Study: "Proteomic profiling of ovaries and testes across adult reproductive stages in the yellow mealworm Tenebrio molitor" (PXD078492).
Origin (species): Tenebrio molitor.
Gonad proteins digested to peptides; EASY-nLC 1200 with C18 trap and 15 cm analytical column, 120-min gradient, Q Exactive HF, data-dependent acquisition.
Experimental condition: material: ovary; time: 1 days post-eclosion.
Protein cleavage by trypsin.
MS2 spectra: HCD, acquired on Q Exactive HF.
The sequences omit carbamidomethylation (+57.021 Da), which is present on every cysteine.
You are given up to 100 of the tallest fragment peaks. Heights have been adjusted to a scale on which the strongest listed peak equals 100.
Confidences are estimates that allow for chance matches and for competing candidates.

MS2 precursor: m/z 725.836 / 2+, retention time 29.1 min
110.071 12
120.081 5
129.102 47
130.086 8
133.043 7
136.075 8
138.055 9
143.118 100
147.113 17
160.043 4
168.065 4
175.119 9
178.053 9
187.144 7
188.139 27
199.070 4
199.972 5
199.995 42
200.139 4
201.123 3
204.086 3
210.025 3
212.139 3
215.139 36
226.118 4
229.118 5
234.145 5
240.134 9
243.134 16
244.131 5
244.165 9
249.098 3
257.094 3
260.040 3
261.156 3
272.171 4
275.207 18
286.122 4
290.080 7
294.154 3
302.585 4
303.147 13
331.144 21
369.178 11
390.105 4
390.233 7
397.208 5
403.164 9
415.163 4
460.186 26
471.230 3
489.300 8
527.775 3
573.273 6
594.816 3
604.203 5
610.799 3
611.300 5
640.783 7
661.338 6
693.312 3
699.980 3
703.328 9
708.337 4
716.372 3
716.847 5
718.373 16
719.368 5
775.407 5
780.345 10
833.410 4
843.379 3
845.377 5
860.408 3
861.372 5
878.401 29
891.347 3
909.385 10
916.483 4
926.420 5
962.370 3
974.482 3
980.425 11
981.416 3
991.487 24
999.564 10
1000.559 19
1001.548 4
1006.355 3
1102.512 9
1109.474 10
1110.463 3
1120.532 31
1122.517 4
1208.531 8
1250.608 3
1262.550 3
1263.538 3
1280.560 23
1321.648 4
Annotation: y1 = 175.12 | y6 = 693.31 | y7 = 780.35 | y8 = 909.39 | y9 = 980.43 | y10 = 1109.47 | y11 = 1208.53 | b2 = 243.13 | b8 = 845.38 | a2 = 215.14
First choice: IEVEAESSETNSR
Reliability: very likely
Modified residues: none
Molecular formula: C57H95N17O27
Calculated monoisotopic mass: 1449.6583 Da
Bonds covered: 8 of 12
Observed mass: 1449.657 Da